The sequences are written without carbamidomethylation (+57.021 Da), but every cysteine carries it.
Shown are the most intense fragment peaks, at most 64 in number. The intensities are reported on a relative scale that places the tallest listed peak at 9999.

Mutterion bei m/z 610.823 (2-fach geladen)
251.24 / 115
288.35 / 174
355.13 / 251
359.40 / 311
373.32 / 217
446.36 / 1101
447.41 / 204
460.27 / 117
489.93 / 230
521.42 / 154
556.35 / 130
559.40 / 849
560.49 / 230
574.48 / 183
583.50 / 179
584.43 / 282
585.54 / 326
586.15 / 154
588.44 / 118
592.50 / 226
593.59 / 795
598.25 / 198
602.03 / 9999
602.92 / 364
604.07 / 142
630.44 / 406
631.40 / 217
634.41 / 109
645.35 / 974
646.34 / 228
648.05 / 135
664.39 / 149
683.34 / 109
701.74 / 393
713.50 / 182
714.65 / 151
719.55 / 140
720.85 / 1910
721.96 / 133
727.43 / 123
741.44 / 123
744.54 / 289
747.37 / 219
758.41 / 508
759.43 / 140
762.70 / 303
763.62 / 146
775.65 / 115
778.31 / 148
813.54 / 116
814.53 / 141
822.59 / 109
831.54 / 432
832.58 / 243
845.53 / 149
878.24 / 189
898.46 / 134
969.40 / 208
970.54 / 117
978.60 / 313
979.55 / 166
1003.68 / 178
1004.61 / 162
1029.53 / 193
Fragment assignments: y3+ +AIR = 359.40 | y4+ +S = 446.36 | y5+ +L = 559.40 | y6+ +A = 630.44 | y7+ +N = 744.54 | y8+ +S = 831.54 | y9+ +F = 978.60 | y9++ = 489.93 | b6-NH3+ = 645.35 | b7-NH3+ = 758.41 | a7+ = 747.37 | parent-H2O++ = 602.03 | y4+ isotope = 447.41 | y5+ isotope = 560.49 | y6+ isotope = 631.40 | b6-NH3+ isotope = 646.34 | b7-NH3+ isotope = 759.43 | y8+ isotope = 832.58 | y9+ isotope = 979.55
Best hit: QNFSNALSAIR
Probability correct: 99%
Modifications: none; Monoisotopic mass: 1219.6309 Da; Bonds covered: 7 of 10; Observed mass: 1219.631 Da

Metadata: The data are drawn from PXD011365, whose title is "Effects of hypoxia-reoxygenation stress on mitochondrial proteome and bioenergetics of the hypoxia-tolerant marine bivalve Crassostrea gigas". The sample was sourced from Magallana gigas. Sample conditions: material: gill mitochondria; extract: phosphoprotein-enriched mitochondrial proteins. The proteins had been digested by trypsin. Low-resolution MS/MS; allow 0.5 m/z on fragment masses.